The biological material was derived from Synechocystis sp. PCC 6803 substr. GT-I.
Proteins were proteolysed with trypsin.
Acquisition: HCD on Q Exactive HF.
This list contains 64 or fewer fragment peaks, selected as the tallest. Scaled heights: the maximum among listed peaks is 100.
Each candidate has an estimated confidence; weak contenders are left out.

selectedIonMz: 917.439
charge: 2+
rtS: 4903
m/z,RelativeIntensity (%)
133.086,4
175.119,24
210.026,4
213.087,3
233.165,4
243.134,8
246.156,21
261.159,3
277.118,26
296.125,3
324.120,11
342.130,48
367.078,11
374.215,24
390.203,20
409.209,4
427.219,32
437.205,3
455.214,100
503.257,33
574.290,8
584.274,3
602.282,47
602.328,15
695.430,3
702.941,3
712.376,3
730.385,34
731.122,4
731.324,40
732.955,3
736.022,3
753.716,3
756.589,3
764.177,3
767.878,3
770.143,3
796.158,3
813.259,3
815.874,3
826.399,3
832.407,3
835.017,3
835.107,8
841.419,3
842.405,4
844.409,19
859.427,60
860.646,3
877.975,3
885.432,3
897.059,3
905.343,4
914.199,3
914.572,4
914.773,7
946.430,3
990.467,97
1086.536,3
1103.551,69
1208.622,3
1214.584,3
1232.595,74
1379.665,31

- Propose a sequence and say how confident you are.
  (-17.03)-QTELFELMEQVEQAR, probability 99%

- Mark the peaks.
  175.119 y1
213.087 b2
233.165 int. LF-CO
243.134 int. EL
246.156 y2
261.159 int. LF
277.118 int. FE
324.120 b3-H2O
342.130 b3
374.215 y3
390.203 int. ELF
427.219 a4
437.205 b4-H2O
455.214 b4
503.257 y4
574.290 a5
584.274 b5-H2O
602.282 b5
602.328 y5
712.376 y6-H2O
730.385 y6
731.324 b6
826.399 b7-H2O
841.419 y7-H2O
842.405 y7-NH3
844.409 b7
859.427 y7
990.467 y8
1103.551 y9
1214.584 y10-H2O
1232.595 y10
1379.665 y11

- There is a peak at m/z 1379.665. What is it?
  m/z 1379.665 corresponds to y11, i.e. the last 11 residues (FELMEQVEQAR), charge 1+.

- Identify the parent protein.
  Sll0909 protein (sll0909, P74322), residues 180 to 194.

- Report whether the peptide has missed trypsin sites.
  The peptide contains none.